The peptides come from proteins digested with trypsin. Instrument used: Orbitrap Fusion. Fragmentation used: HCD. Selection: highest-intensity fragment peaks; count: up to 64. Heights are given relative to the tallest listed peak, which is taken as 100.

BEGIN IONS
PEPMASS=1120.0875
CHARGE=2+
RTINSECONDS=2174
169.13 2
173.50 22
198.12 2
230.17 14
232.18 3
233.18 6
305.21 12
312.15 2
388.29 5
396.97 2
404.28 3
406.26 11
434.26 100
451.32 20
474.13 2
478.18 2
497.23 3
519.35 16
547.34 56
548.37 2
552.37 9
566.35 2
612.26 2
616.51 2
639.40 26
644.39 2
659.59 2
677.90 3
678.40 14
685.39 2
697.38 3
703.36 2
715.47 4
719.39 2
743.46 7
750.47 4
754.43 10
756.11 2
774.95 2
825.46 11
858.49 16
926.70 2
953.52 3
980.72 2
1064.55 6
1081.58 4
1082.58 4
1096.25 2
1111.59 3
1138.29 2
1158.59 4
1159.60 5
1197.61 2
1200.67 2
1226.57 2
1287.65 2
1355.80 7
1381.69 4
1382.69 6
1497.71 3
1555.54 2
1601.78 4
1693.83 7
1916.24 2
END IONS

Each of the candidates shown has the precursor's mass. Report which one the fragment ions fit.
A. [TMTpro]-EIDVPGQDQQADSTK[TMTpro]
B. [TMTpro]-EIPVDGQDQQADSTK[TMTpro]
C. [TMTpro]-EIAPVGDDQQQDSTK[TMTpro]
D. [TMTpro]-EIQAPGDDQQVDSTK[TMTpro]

Answer: B

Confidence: 0.99
Fragment matches: {"305.21": "tag ion", "312.15": "internal-PVD", "406.26": "a1", "434.26": "b1", "451.32": "y1", "497.23": "internal-PVDGQ", "519.35": "a2", "547.34": "b2", "552.37": "y2", "612.26": "internal-PVDGQD", "639.40": "y3", "644.39": "b3", "715.47": "a4", "743.46": "b4", "754.43": "y4", "825.46": "y5", "858.49": "b5", "953.52": "y6", "1064.55": "y7-NH3", "1081.58": "y7", "1082.58": "y7 M+1", "1158.59": "b8", "1159.60": "b8 M+1", "1381.69": "y10", "1382.69": "y10 M+1"}